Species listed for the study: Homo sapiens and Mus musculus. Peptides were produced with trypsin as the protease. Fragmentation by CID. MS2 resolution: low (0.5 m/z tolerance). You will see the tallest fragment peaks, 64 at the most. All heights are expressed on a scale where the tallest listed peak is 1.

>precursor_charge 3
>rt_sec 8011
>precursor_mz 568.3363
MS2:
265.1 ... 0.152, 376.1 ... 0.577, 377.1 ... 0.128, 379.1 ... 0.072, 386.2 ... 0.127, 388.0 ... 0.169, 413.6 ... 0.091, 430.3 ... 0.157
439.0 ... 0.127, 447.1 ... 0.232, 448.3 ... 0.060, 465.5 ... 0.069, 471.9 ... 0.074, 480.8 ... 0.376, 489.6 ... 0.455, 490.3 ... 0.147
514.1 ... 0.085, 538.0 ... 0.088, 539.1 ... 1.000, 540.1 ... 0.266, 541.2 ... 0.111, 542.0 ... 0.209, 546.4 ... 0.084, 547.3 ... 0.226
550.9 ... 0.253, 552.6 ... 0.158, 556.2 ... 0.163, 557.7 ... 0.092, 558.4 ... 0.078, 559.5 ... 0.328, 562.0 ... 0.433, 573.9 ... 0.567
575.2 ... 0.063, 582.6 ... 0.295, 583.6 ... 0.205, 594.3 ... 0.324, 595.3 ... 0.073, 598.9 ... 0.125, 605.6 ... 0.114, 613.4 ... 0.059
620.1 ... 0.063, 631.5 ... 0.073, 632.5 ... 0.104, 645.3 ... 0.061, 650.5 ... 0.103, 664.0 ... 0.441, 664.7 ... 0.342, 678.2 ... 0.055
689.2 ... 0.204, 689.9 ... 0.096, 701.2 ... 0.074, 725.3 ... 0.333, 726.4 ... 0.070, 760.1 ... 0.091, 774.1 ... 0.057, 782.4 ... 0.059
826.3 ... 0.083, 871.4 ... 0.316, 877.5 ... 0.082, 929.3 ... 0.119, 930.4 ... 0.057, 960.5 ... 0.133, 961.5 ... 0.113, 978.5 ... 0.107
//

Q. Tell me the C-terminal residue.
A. Lysine, K.

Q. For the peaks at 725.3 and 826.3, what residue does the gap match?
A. The observed gap, 101.0, agrees with the residue mass of threonine (T), 101.0.

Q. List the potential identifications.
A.
1) [TMT6plex]-GVPPPSITWYK[TMT6plex]: confident

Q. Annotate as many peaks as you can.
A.
376.1: y1+
377.1: y1+ 13C
386.2: b2+
430.3: b7-H2O++
439.0: b7++
480.8: b8-H2O++
489.6: b8++
514.1: y6++
539.1: y2+
540.1: y2+ 13C
573.9: b9-H2O++
582.6: b9++
664.0: b10++
725.3: y3+
726.4: y3+ 13C
826.3: y4+
877.5: b7+
960.5: b8-H2O+
978.5: b8+

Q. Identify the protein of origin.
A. Protein sidekick-2 (SDK2, Q58EX2, Homo sapiens), residues 334 to 344 (shared; other genes: 1).

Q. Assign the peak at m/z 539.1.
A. It is y2+ at m/z 539.1: the last 2 residues (YK), charge 1+.

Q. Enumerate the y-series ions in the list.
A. y1, y2, y3, y4 and y6.